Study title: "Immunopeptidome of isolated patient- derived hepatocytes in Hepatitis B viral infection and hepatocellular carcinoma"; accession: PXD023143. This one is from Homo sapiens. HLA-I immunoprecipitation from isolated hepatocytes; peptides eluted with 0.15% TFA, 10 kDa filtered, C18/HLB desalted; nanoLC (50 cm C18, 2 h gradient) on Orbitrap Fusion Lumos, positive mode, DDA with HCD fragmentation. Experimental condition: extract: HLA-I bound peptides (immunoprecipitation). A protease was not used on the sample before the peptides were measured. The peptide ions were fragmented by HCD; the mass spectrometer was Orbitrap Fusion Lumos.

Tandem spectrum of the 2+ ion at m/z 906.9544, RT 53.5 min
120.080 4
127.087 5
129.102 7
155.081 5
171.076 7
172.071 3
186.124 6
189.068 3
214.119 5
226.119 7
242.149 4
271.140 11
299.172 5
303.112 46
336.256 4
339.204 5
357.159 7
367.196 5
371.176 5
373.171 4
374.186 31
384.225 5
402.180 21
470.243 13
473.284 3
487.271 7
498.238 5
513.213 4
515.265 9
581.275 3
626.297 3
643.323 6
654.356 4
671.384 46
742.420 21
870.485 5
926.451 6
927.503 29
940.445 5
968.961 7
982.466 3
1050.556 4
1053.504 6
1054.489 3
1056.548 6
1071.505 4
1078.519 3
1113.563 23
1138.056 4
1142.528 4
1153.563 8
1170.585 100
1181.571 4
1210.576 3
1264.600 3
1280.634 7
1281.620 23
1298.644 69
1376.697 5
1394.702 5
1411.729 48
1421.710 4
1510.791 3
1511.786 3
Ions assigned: internal GN 172.071, internal NV-CO 186.124, b2 189.068, internal NV 214.119, internal LQ 242.149, internal GNV 271.140, y3-H2O 299.172, b3 303.112, a4 374.186, internal GNVL 384.225, b4 402.180, y4 473.284, a5 487.271, b5-NH3 498.238, b5 515.265, b6-NH3 626.297, b6 643.323, y6-NH3 654.356, y6 671.384, y7 742.420, y8 870.485, y9 927.503, y10 1056.548, y11 1113.563, b12 1142.528, y12-NH3 1153.563, y12 1170.585, y13-H2O 1280.634, y13-NH3 1281.620, y13 1298.644, y14-NH3 1394.702, y14 1411.729, y15 1510.791, y15 M+1 1511.786
Call: MGNVLQGGEGQAPTRQAV
ID confidence: almost certain, 99%
Competing matches: n/a
Formula: C74H125N25O26S; Precursor error: -0.3 ppm; Share of listed intensity explained: 80%; Bond coverage: 12 of 17; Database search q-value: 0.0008; Organism: Homo sapiens; Order not fixed by the main ion series: M1-G2, P13-T14, R15-V18